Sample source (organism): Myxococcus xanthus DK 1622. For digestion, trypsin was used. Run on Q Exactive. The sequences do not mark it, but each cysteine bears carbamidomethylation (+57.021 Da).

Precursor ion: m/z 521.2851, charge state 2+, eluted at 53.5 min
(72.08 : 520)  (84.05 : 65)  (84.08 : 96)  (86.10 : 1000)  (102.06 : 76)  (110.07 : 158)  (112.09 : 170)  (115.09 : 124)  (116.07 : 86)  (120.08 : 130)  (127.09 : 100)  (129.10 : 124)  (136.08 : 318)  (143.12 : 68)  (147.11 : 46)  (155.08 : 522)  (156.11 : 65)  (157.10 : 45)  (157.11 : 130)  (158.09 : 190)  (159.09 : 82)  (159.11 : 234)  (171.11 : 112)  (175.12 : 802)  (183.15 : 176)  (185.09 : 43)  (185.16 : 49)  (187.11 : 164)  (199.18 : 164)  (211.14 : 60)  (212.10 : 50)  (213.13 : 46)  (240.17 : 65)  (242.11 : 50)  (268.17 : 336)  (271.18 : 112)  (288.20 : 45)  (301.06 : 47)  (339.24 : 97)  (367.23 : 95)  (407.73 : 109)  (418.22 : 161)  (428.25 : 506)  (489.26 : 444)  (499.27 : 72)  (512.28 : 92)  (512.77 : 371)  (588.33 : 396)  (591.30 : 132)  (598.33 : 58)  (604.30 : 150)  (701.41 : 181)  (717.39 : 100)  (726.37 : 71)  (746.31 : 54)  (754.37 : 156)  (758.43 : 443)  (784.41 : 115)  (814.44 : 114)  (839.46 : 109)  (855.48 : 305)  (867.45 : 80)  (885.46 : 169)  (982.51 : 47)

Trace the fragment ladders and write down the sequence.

The uncharged mass of the precursor at m/z 521.2851 (2+) is 1040.556 Da.

y ions: C-terminus first, starting mass water plus a proton (19.018):
y1 175.12: +156.10 = R
y2 288.20: +113.08 = L/I
y4 598.33: +310.13 = tentatively F + Y, order unknown
y5 784.41: +186.08 = W
y6 885.46: +101.05 = T
How far from the last y ion to MH+? 156.10 = R

Reading from the N-terminal end, the b series starts at a proton (1.007):
b ion 591.30: +590.29 = residues not identified by this step
b ion 754.37: +163.07 = Y
b ion 867.45: +113.08 = L/I
Subtract the last b ion from the whole peptide (MH+, less water): 156.10 = R

b 591.30 plus y 598.33 differs from the neutral mass plus two protons by 147.06 = F

matched_peptide = RTWFYLR; calculated_mass = 1040.556 Da. These steps cannot tell L from I.

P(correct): 0.99
Interpreted peaks: 86.10 imm(L/I) | 112.09 imm(R-NH3) | 120.08 imm(F) | 136.08 imm(Y) | 157.11 y1-H2O | 158.09 y1-NH3 | 159.09 imm(W) | 175.12 y1 | 271.18 y2-NH3 | 288.20 y2 | 512.28 parent-H2O++ | 512.77 parent-NH3++ | 591.30 b4 | 598.33 y4 | 726.37 a5 | 754.37 b5 | 784.41 y5 | 839.46 a6 | 867.45 b6 | 885.46 y6
Probable second peptide in the scan: VSPGLVAGWR [z=2] - 187.11 b2 | 418.22 y3 | 489.26 y4 | 588.33 y5 | 701.41 y6 | 758.43 y7 | 855.48 y8